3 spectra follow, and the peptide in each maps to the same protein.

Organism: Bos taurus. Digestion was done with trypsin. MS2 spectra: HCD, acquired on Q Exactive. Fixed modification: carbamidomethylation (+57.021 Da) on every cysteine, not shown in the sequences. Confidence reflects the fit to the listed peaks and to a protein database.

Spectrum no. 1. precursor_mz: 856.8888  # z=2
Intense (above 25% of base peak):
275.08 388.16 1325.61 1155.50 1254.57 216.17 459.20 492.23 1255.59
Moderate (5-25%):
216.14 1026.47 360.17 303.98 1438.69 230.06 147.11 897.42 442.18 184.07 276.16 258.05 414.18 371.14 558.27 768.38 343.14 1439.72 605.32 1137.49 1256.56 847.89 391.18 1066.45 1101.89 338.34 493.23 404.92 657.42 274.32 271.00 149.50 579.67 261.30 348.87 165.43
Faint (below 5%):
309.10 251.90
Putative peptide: CNIAVEEEYITDEK (prob. 0.99)
Annotation:
mz,ion
147.11,y1
276.16,y2
391.18,y3
492.23,y4
605.32,y5
768.38,y6
897.42,y7
1026.47,y8
1155.50,y9
1254.57,y10
1325.61,y11
1438.69,y12
275.08,b2
388.16,b3
459.20,b4
558.27,b5
1137.49,y9-H2O
258.05,b2-NH3
371.14,b3-NH3
442.18,b4-NH3
360.17,a3
847.89,precursor-H2O++
493.23,int(YITD)

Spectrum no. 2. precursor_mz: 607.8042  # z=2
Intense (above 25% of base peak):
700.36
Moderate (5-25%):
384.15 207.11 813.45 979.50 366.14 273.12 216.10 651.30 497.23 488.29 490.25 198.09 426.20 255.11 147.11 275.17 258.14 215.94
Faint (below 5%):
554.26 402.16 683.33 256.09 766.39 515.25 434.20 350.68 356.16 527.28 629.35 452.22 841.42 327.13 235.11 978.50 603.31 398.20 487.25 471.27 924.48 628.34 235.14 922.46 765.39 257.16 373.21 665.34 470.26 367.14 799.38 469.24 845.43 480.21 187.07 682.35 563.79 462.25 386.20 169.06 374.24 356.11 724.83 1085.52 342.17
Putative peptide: EGSQLPDNVQK (prob. 0.99)
Annotation:
mz,ion
147.11,y1
275.17,y2
374.24,y3
488.29,y4
603.31,y5
700.36,y6
350.68,y6++
813.45,y7
187.07,b2
402.16,b4
515.25,b5
257.16,y2-H2O
258.14,y2-NH3
682.35,y6-H2O
683.33,y6-NH3
342.17,y6-NH3++
924.48,y8-NH3
462.25,y8-H2O++
169.06,b2-H2O
256.09,b3-H2O
384.15,b4-H2O
497.23,b5-H2O
487.25,a5
198.09,int(SQ-H2O)
216.10,int(SQ)
255.11,int(GSQ-H2O)
273.12,int(GSQ)
327.13,int(PDN)
386.20,int(GSQL)
426.20,int(PDNV)
554.26,int(PDNVQ)

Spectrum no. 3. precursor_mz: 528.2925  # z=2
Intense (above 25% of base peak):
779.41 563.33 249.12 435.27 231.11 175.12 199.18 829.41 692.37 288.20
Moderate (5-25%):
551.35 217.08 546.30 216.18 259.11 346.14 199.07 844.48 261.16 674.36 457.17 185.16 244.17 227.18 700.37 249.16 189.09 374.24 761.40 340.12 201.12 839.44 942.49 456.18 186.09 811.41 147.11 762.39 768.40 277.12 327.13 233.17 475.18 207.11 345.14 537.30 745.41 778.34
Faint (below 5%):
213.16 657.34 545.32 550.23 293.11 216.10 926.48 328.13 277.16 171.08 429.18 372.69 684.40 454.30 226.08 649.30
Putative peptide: LIEYYLNK (prob. 0.99)
Annotation:
mz,ion
147.11,y1
261.16,y2
374.24,y3
537.30,y4
700.37,y5
829.41,y6
942.49,y7
227.18,b2
811.41,y6-H2O
199.18,a2
Probably mixed in: EFSEQFIR/2 at m/z 528.26, with y1 175.12, b2 277.12, y2 288.20, y3 435.27, y4 563.33, y5 692.37, y6 779.41, y7 926.48

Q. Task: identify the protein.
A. Oxidation resistance protein 1 (NCOA7, F1MP72).

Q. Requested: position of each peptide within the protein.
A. CNIAVEEEYITDEK (55-68), LIEYYLNK (519-526), EGSQLPDNVQK (529-539).

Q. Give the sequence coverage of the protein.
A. 4% of the protein: 33 of 939 residues.